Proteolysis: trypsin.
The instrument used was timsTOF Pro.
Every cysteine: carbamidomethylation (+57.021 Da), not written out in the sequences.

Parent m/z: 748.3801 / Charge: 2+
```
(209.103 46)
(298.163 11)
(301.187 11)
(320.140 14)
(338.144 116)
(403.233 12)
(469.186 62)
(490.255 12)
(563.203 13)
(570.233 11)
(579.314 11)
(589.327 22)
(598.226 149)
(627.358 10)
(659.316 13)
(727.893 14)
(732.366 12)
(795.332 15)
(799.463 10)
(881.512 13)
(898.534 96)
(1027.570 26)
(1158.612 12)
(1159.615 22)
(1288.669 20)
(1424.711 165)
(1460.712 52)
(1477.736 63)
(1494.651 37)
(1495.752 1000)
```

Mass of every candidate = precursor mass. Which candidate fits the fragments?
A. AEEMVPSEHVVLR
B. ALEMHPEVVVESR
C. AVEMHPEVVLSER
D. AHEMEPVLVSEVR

The answer is D.

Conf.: 99%
Labelled peaks: 209.10 = b2; 320.14 = b3-18; 338.14 = b3; 403.23 = y3; 469.19 = b4; 490.26 = y4; 570.23 = a5; 589.33 = y5; 598.23 = b5; 881.51 = y8-17; 898.53 = y8; 1027.57 = y9; 1158.61 = y10; 1424.71 = y12; 1495.75 = precursor